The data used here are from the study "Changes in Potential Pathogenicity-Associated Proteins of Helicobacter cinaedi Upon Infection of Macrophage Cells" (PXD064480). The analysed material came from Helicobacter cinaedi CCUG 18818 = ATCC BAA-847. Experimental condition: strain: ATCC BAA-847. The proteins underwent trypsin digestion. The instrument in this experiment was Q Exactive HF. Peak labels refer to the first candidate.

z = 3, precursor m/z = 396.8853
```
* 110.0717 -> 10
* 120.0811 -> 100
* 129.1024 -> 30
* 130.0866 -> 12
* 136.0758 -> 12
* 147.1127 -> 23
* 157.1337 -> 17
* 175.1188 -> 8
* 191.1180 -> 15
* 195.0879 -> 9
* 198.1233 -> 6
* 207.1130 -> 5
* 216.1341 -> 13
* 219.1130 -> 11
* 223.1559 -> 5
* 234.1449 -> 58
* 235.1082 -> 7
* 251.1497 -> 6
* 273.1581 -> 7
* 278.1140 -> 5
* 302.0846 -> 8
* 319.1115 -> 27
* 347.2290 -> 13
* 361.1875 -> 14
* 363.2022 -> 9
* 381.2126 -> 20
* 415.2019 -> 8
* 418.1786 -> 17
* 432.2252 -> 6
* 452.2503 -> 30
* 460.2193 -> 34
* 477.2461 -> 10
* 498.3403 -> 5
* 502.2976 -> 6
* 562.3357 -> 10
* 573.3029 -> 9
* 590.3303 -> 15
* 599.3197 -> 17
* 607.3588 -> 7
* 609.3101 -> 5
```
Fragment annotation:
- immonium F, 120.08
- y1-H2O, 129.10
- y1-NH3, 130.09
- immonium Y, 136.08
- y1, 147.11
- int FA-CO, 191.12
- int AY-CO, 207.11
- y2-H2O, 216.13
- int FA, 219.11
- y2, 234.14
- int AY, 235.11
- int YN, 278.11
- b3, 363.20
- y3, 381.21
- y4, 452.25
- b4-NH3, 460.22
- b4, 477.25
- a5, 562.34
- b5-NH3, 573.30
- b5, 590.33
- y5, 599.32
Best candidate: KAYNIFAFSK - very high, 99%
Formula: C58H85N13O14 | Theoretical neutral mass: 1187.6339 Da | Bonds covered: 7 of 9 | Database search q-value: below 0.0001 | Stretches of unproven order: K1-Y3